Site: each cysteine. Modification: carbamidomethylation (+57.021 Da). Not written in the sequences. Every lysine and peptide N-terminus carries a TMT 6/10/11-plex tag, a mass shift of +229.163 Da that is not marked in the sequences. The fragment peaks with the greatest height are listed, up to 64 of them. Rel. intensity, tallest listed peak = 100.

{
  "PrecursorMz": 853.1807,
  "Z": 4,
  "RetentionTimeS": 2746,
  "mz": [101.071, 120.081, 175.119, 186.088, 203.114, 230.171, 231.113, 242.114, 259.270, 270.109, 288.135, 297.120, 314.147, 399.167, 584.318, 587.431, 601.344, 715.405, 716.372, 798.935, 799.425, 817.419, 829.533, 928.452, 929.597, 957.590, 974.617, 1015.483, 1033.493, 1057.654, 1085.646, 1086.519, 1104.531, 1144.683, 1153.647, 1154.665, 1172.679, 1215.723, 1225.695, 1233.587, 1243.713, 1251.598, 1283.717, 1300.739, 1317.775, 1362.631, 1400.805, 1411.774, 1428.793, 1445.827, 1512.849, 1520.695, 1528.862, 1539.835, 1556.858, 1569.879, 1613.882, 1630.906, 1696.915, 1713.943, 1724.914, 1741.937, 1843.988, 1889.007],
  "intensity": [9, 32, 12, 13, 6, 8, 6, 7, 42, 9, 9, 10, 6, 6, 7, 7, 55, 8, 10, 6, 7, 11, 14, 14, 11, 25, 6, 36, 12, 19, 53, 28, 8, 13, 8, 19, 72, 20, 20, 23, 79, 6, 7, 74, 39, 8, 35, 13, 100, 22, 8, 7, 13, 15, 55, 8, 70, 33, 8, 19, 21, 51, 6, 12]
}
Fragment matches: nothing assigned
ID: none found

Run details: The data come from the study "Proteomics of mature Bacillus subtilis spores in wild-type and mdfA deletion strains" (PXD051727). Sample: Bacillus subtilis PY79. The sample: strain: PY79; material: mature spores; extract: high pH reversed-phase peptide fraction; fraction: 3. Digestion of the proteins employed trypsin. Acquisition was done on Orbitrap Fusion.